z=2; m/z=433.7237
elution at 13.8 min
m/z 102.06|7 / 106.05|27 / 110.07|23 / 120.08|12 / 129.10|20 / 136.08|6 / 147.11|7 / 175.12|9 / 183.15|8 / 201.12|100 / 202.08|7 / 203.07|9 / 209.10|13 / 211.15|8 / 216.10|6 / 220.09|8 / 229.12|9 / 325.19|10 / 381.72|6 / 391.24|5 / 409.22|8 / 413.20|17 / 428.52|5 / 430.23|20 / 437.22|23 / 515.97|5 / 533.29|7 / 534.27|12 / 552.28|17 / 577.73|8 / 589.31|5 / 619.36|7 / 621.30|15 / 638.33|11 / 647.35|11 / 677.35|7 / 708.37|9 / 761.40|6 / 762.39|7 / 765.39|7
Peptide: DIAHPINS, 98%
Modified residues: none
Chemical formula: C37H59N11O13
Calculated mass: 865.4294 Da
Precursor error: +4.0 ppm
Share of listed intensity explained: 69%
Peptide ends: one end was not made by the enzyme
Residues whose order the peaks leave open: D1-I2, A3-H4
Identified fragments:
- 106.05: y1+
- 110.07: immonium H
- 183.15: int PI-CO
- 201.12: a2+
- 202.08: y2-H2O+
- 203.07: y2-NH3+
- 209.10: int AH
- 211.15: int PI
- 220.09: y2+
- 229.12: b2+
- 325.19: int PIN
- 409.22: a4+
- 413.20: y4-NH3+
- 430.23: y4+
- 437.22: b4+
- 534.27: b5+
- 619.36: a6+
- 621.30: y6-NH3+
- 638.33: y6+
- 647.35: b6+
- 761.40: b7+

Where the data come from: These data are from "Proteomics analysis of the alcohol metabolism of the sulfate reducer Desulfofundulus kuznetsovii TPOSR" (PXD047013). Sample origin: Desulfofundulus sp. TPOSR. Conditions of this sample: strain: TPOSR (DSM 110707); genome: GCF_011393055.1; material: cells; time: mid-exponential phase. The sample was digested using trypsin. Instrument used: Orbitrap Exploris 480. Fragmentation used: HCD.